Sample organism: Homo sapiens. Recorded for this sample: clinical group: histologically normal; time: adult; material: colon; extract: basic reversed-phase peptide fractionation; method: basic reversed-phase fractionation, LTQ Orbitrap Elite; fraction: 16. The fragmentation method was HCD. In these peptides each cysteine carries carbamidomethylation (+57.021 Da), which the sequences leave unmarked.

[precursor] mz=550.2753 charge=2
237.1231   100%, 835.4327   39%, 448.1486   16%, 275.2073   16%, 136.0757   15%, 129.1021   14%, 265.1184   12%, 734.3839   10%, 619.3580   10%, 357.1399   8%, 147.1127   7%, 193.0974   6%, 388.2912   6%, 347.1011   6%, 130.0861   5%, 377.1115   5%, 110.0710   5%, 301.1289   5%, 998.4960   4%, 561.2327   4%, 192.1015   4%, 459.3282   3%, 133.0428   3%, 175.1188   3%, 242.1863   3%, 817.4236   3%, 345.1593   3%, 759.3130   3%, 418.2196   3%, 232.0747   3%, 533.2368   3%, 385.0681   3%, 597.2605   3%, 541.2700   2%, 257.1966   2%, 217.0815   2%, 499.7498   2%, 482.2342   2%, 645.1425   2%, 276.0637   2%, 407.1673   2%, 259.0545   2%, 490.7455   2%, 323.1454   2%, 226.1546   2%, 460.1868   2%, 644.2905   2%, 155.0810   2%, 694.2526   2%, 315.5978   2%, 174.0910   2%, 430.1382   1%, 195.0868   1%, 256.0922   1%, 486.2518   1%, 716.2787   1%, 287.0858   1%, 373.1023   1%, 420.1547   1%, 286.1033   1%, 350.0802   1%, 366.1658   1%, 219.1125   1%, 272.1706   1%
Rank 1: TYTDCAIKK
Conf.: 0.99
Alternative assignments: none found
Mods: only the fixed ones
Calculated mass: 1098.5379 Da
Error: -1.7 ppm
Matched intensity: 79%
Bond coverage: 8 of 8
Neutral mass: 1098.536 Da
Matched peaks: 129.1021 is y1-H2O, 130.0861 is y1-NH3, 133.0428 is C(cam) immonium, 136.0757 is Y immonium, 147.1127 is y1, 217.0815 is TD internal, 232.0747 is CA internal, 237.1231 is a2, 242.1863 is IK internal, 257.1966 is y2-H2O, 265.1184 is b2, 275.2073 is y2, 276.0637 is DC internal, 345.1593 is CAI internal, 347.1011 is DCA internal, 366.1658 is b3, 377.1115 is TDC internal, 388.2912 is y3, 418.2196 is y7^2+, 448.1486 is TDCA internal, 459.3282 is y4, 460.1868 is DCAI internal, 490.7455 is y8-H2O^2+, 499.7498 is y8^2+, 541.2700 is prec-H2O^2+, 619.3580 is y5, 694.2526 is b6-H2O, 734.3839 is y6, 817.4236 is y7-H2O, 835.4327 is y7, 998.4960 is y8